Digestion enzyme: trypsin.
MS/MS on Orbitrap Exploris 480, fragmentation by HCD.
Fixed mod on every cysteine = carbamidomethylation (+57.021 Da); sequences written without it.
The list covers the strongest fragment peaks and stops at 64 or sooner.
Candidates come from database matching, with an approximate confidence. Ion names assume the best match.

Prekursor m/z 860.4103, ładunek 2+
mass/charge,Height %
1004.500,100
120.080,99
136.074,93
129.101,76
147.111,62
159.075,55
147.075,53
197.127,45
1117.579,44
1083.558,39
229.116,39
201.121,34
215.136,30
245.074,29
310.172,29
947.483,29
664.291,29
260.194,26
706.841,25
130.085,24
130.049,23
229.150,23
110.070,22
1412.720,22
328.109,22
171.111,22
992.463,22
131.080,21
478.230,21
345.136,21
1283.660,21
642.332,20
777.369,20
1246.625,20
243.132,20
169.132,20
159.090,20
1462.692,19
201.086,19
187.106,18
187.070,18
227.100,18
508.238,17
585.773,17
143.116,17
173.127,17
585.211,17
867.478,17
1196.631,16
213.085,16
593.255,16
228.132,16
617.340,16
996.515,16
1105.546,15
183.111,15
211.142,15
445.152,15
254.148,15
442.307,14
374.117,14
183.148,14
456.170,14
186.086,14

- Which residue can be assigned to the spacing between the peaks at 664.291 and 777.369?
  The observed gap, 113.078, agrees with the residue mass of leucine or isoleucine (L/I), 113.084.

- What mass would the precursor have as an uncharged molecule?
  The calculation (m/z − 1.00728) × 2 returns 1718.806 Da.

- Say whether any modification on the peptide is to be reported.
  Negative.

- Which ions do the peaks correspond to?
  * 147.111 = y1
* 478.230 = y4
* 593.255 = y5
* 664.291 = y6
* 777.369 = y7
* 947.483 = y9
* 1004.500 = y10
* 1117.579 = y11
* 1246.625 = y12
* 159.075 = b2
* 345.136 = b4
* 129.101 = y1-H2O
* 130.085 = y1-NH3
* 456.170 = b5-H2O
* 585.211 = b6-H2O
* 131.080 = a2
* 228.132 = internal-IGG
* 374.117 = internal-DEE
* 445.152 = internal-ADEE

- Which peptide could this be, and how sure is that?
  SAADEEIGGLIADAMEK
Confidence: confident